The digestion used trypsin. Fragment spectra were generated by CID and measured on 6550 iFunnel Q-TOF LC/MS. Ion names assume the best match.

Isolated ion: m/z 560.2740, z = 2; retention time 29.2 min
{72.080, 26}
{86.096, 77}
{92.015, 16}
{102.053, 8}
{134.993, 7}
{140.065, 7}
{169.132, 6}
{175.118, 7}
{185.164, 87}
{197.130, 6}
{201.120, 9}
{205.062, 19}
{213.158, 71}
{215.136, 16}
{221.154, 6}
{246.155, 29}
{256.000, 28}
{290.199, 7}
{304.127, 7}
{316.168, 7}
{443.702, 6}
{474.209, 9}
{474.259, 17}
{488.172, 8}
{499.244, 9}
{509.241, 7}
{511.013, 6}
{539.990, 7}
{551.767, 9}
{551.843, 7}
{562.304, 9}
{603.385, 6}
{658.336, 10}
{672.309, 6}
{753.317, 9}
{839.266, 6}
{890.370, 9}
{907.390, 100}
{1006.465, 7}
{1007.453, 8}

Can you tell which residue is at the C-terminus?
Arginine [R].

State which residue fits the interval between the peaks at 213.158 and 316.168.
Between the peaks lies a gap of 103.010, matching cysteine (C), for which the residue mass is 103.009.

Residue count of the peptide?
The peptide has 10 residues.

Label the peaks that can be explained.
907.39: y8, 185.16: a2, 86.10: imm(L/I), 213.16: b2, 246.16: y2, 72.08: imm(V), 474.26: y4, 201.12: int(SL), 890.37: y8-NH3, 551.77: parent-NH3^2, 1006.47: y9, 316.17: b3, 175.12: y1

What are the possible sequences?
IVCENSLDAR
ID confidence: 0.98